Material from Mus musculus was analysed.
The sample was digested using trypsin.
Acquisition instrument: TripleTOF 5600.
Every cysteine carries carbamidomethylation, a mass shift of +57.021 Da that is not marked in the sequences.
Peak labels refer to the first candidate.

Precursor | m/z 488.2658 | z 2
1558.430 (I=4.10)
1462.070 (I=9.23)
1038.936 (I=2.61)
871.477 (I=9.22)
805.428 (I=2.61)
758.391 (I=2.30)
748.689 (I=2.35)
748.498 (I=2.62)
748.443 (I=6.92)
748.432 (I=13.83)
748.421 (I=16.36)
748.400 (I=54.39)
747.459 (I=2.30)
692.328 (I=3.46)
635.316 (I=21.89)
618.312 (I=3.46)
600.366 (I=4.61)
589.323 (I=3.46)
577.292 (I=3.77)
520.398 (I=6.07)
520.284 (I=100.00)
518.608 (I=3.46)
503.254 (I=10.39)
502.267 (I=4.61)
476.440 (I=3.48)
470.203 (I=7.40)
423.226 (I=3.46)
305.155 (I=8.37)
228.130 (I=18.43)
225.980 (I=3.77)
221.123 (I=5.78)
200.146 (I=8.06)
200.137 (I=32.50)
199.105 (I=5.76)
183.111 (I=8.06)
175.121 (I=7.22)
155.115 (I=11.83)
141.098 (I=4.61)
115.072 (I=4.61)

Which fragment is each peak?
y(1) +R 175.12; y(4) +PTF 520.28; y(5) +D 635.32; y(6) +I 748.40; b(2) +NI 228.13; y(2)-NH3 305.16; y(4)-NH3 503.25; a(2) 200.14

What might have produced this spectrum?
NIIDPTFR
Match confidence: 98%
Not ruled out: none found

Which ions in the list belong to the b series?
b2.

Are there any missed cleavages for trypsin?
Count: 0.